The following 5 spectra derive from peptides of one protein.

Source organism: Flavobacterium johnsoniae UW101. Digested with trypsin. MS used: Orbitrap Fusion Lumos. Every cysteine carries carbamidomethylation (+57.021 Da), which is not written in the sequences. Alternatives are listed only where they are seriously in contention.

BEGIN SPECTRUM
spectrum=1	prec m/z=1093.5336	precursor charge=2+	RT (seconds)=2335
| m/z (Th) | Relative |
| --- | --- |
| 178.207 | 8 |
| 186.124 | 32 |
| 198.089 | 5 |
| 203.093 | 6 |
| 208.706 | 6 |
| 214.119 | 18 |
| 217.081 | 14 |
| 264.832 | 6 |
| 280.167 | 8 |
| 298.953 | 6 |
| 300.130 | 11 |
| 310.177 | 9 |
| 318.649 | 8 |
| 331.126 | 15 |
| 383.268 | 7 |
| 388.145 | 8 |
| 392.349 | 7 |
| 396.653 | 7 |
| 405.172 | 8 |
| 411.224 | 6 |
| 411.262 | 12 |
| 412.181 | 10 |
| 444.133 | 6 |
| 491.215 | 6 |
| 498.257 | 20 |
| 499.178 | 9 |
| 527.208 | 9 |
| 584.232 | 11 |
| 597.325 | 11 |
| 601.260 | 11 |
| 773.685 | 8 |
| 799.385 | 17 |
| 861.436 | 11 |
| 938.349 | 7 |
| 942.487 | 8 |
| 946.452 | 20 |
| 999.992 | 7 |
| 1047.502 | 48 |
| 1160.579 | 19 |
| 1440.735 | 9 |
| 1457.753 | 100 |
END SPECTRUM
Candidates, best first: {"NVSENGQPSLITFSDVSTYK": "99%"}
Interpreted peaks: a(2) (186.124), b(2) (214.119), internal SE (217.081), internal NGQ (300.130), y(2) (310.177), internal SEN (331.126), internal SENG (388.145), y(3) (411.224), internal PSLI (411.262), b(4)-H2O (412.181), y(4) (498.257), b(5)-NH3 (527.208), b(6)-NH3 (584.232), y(5) (597.325), b(6) (601.260), y(7) (799.385), y(8) (946.452), y(9) (1047.502), y(10) (1160.579), y(13)-NH3 (1440.735), y(13) (1457.753)

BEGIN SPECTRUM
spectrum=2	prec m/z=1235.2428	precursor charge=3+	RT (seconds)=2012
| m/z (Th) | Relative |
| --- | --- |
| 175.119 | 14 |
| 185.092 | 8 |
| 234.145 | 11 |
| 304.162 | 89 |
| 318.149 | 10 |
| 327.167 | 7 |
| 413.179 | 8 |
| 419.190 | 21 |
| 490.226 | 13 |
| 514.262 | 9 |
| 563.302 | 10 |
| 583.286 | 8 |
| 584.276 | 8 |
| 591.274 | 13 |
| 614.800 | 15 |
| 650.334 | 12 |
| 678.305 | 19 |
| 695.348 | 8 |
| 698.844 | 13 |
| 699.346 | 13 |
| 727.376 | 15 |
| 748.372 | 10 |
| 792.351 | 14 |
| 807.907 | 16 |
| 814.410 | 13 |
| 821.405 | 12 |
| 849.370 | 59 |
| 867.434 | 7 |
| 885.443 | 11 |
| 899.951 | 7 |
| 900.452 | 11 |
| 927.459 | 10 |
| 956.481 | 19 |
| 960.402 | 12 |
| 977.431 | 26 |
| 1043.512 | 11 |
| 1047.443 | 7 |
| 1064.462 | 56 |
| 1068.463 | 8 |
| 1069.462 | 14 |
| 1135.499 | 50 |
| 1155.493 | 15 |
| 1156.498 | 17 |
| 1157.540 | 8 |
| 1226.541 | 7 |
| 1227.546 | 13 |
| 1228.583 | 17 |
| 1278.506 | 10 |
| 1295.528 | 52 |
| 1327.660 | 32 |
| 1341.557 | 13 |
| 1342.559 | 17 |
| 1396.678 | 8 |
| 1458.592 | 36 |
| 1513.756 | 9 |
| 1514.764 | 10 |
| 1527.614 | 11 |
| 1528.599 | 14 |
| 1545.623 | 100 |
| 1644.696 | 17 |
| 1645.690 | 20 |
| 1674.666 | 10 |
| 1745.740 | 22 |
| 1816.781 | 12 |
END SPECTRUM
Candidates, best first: {"AKDAAGNVSAASNAVSVTTTAATVSYCASQGNSTADER": "99%"}
Interpreted peaks: y(1) (175.119), b(4)-NH3(2+) (185.092), y(2) (304.162), y(3) (419.190), y(4) (490.226), b(6) (514.262), y(5) (591.274), b(14)(2+) (614.800), y(6) (678.305), b(16)-H2O(2+) (698.844), b(16)-H2O(2+)+i (699.346), b(8) (727.376), b(17)-H2O(2+) (748.372), y(7) (792.351), b(18)(2+) (807.907), b(9) (814.410), y(8) (849.370), b(10)-H2O (867.434), b(10) (885.443), b(20)-H2O(2+) (899.951), b(20)-H2O(2+)+i (900.452), b(11) (956.481), y(9)-NH3 (960.402), y(9) (977.431), b(12) (1043.512), y(10)-NH3 (1047.443), y(10) (1064.462), y(11) (1135.499), b(14) (1228.583), y(12)-NH3 (1278.506), y(12) (1295.528), b(15) (1327.660), b(16)-H2O (1396.678), y(13) (1458.592), b(17) (1513.756), b(17)+i (1514.764), y(14)-H2O (1527.614), y(14)-NH3 (1528.599), y(14) (1545.623), y(15) (1644.696), y(15)+i (1645.690), y(16) (1745.740), y(17) (1816.781)

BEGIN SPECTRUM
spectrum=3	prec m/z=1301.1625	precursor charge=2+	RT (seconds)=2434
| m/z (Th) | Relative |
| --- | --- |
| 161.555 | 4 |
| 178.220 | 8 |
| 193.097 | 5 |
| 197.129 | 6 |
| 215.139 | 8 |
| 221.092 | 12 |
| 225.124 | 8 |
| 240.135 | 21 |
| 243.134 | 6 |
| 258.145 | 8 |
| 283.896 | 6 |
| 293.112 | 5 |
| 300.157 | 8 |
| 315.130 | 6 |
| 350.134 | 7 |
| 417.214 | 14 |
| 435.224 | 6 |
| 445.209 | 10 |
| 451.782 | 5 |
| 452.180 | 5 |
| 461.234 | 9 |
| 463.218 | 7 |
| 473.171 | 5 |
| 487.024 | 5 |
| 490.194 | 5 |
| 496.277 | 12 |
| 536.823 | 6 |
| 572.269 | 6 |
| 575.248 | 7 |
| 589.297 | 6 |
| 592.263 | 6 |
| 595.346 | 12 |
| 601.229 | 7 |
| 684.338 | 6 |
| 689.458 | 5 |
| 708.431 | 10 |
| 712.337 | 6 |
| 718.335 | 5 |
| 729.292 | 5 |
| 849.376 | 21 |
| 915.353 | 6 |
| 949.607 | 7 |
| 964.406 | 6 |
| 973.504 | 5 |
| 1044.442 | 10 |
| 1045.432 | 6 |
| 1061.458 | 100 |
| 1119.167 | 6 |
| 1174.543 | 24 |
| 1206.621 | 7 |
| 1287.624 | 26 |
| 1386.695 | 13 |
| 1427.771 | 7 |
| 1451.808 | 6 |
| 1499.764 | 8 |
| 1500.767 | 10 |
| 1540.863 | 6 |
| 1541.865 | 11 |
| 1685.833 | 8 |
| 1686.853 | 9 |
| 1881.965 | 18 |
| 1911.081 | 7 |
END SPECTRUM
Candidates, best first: {"EIGYEKPVGELVLLPDMEQQGEK": "99%"}
Interpreted peaks: internal GY-CO (193.097), internal PV (197.129), a(2) (215.139), internal GY (221.092), b(2)-H2O (225.124), b(2) (243.134), y(2)-H2O (258.145), internal YE (293.112), b(3) (300.157), internal QGE (315.130), internal GYE (350.134), a(4) (435.224), b(4)-H2O (445.209), y(4) (461.234), b(4) (463.218), internal PDME (473.171), internal PVGEL (496.277), y(5)-NH3 (572.269), y(5) (589.297), b(5) (592.263), internal PVGELV (595.346), internal PDMEQ (601.229), y(6) (718.335), internal PDMEQQ (729.292), y(7) (849.376), y(8) (964.406), b(9) (973.504), y(9)-NH3 (1044.442), y(9) (1061.458), y(10) (1174.543), y(11) (1287.624), y(12) (1386.695), b(13) (1427.771), y(13) (1499.764), y(13)+i (1500.767), b(14) (1540.863), y(15) (1685.833), y(17) (1881.965)

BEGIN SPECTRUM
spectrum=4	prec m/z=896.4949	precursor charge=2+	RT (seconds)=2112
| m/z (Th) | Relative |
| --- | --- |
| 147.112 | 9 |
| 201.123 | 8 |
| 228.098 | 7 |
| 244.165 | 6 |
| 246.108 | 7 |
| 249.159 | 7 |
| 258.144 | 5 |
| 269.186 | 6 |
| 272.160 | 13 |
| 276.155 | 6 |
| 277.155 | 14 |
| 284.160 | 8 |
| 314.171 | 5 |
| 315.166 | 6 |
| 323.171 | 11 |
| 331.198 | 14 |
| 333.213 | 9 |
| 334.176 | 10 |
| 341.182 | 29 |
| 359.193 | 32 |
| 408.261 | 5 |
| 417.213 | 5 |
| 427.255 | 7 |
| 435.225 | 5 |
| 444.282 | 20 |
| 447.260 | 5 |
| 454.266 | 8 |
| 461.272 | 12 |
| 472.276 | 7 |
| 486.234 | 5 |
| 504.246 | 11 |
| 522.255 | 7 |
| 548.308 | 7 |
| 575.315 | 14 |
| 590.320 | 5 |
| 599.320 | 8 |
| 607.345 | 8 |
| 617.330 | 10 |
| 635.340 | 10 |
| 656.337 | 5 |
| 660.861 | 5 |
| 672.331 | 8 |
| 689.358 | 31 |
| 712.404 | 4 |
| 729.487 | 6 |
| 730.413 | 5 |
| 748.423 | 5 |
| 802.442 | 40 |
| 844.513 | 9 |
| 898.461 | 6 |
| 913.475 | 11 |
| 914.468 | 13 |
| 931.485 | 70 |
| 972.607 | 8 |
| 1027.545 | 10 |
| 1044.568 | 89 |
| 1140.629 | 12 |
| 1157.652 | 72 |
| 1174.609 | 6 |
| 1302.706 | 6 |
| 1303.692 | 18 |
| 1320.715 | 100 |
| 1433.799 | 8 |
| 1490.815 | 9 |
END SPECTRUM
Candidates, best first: {"LSTGIYLIELNNGKEK": "99%"}
Interpreted peaks: y(1) (147.112), b(2) (201.123), internal STG-H2O (228.098), internal STG (246.108), internal IY-CO (249.159), y(2)-H2O (258.144), internal TGI (272.160), y(2) (276.155), internal IY (277.155), b(3)-H2O (284.160), internal GKE (315.166), a(4) (331.198), internal GIY (334.176), b(4)-H2O (341.182), b(4) (359.193), internal TGIY (435.225), a(5) (444.282), internal GIYL (447.260), b(5)-H2O (454.266), y(4) (461.272), b(5) (472.276), y(5) (575.315), a(6) (607.345), b(6)-H2O (617.330), b(6) (635.340), y(11)(2+) (660.861), y(6)-NH3 (672.331), y(6) (689.358), b(7)-H2O (730.413), b(7) (748.423), y(7) (802.442), y(8)-H2O (913.475), y(8) (931.485), y(9)-NH3 (1027.545), y(9) (1044.568), y(10)-NH3 (1140.629), y(10) (1157.652), y(11)-H2O (1302.706), y(11)-NH3 (1303.692), y(11) (1320.715), y(12) (1433.799), y(13) (1490.815)

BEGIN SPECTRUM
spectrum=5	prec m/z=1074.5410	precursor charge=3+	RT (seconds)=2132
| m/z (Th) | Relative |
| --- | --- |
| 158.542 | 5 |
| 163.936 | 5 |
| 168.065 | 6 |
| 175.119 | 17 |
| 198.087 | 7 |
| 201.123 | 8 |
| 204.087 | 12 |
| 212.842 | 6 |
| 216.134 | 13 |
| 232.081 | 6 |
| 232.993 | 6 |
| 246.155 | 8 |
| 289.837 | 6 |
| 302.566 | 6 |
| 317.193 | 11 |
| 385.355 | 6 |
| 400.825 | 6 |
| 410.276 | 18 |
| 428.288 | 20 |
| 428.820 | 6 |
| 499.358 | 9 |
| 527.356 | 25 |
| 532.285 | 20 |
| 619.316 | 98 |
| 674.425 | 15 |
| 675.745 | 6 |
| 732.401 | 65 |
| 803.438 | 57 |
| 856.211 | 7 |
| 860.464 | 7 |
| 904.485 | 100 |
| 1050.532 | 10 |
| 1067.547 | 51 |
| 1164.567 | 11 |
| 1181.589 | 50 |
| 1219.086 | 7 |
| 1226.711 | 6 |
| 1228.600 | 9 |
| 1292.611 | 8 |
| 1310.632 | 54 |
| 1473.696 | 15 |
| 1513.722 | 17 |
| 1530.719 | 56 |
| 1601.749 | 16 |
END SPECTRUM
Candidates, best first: {"ISKVVFGTINNTSTGTAGYENYTAISTNAAR": "99%"}
Interpreted peaks: y(1) (175.119), b(2) (201.123), internal SK (216.134), y(2) (246.155), y(3) (317.193), b(4)-H2O (410.276), b(4) (428.288), a(5) (499.358), b(5) (527.356), y(5) (532.285), y(6) (619.316), b(6) (674.425), y(7) (732.401), y(8) (803.438), y(9) (904.485), y(10) (1067.547), y(11)-NH3 (1164.567), y(11) (1181.589), y(12)-H2O (1292.611), y(12) (1310.632), y(13) (1473.696), y(14) (1530.719), y(15) (1601.749)

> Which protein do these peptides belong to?
Peptidase family M4, thermolysin (Fjoh_0886, A5FLJ5).

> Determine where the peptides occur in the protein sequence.
NVSENGQPSLITFSDVSTYK (33-52), EIGYEKPVGELVLLPDMEQQGEK (159-181), AKDAAGNVSAASNAVSVTTTAATVSYCASQGNSTADER (667-704), ISKVVFGTINNTSTGTAGYENYTAISTNAAR (705-735), LSTGIYLIELNNGKEK (901-916).

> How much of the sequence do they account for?
128 of the 924 residues, or 14%.